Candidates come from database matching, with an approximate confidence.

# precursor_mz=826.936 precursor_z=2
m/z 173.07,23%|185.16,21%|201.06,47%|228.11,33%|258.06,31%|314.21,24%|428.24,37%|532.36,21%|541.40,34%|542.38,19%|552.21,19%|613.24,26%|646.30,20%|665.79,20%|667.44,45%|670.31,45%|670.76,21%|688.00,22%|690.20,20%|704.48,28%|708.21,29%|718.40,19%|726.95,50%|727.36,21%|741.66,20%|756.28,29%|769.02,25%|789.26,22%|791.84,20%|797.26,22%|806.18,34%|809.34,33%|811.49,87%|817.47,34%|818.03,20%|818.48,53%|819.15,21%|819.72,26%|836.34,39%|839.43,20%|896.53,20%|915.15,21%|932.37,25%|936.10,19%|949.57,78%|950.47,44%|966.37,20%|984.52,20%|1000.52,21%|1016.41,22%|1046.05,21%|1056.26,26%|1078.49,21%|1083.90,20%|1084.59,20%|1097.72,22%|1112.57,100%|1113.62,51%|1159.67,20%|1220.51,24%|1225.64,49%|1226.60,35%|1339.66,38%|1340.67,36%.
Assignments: y4 = 552.21 | y6 +QR = 836.34 | y7 +L = 949.57 | y8 +Y = 1112.57 | y9 +L = 1225.64 | y9^2 = 613.24 | y10 +N = 1339.66 | y10^2 = 670.31 | y11^2 +I = 726.95 | b2 +AE = 201.06 | b3 +I = 314.21 | b4 +N = 428.24 | b5 +L = 541.40 | b6 +Y = 704.48 | b7 +L = 817.47 | b9-NH3 = 1084.59 | a2 = 173.07 | precursor-H2O^2 = 818.03 | y7 M+1 = 950.47 | y8 M+1 = 1113.62 | y9 M+1 = 1226.60 | y10 M+1 = 1340.67
Peptide: AEINLYLQREFEK
Confidence in the match: 0.99
PTMs: none
Elemental formula: C75H117N19O23
Calculated monoisotopic mass: 1651.8570 Da
Share of listed intensity explained: 45%
Cleavages seen: 7 of 12
Source protein: Peptidyl-prolyl cis-trans isomerase FKBP7 (FKBP7, Q9Y680)
Location: 168-180
Organism: Homo sapiens
Precursor neutral mass: 1651.857 Da

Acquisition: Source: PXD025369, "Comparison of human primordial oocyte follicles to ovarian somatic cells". This sample is of Homo sapiens origin. The sample: clinical group: ovarian surgery patients. Digested with trypsin. Precursors were fragmented using HCD; instrument: Orbitrap Eclipse. Fragment tolerance: 0.5 m/z.